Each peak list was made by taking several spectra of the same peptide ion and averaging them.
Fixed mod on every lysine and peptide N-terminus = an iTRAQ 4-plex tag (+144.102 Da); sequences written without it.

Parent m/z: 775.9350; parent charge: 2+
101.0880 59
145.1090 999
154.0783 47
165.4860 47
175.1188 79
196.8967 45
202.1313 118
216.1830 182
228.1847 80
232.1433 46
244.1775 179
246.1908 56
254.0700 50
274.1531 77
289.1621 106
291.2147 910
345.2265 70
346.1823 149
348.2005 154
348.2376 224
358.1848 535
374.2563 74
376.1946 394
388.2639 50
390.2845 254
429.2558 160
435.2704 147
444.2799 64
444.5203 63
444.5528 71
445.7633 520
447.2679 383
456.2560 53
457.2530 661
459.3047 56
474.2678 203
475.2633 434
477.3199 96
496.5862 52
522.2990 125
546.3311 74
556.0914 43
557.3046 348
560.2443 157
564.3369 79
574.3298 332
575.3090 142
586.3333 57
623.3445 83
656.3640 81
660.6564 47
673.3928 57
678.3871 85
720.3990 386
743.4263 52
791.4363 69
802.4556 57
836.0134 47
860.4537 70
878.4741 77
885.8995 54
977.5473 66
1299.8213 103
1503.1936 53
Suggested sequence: GSSVVVSAPTSSGK
Confidence: very strong, 99%
Mods: only the fixed ones
Calculated monoisotopic mass: 1549.8555 Da
Explained intensity: 60%
Source protein: DExH-box ATP-dependent RNA helicase DExH15 chloroplastic (ISE2, B9DFG3)
Position in protein: 169-182
Species: Arabidopsis thaliana
Stretches of unproven order: none
Fragment matches:
145.1090: intact tag
202.1313: b1
289.1621: b2
291.2147: y1
348.2005: a3
348.2376: y2
358.1848: b3-H2O
376.1946: b3
435.2704: y3
447.2679: a4
457.2530: b4-H2O
475.2633: b4
522.2990: y4
546.3311: a5
574.3298: b5
623.3445: y5
673.3928: b6
720.3990: y6
791.4363: y7
860.4537: y8-H2O
878.4741: y8
977.5473: y9

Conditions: Organism(s): Arabidopsis thaliana. Ions fragmented via HCD.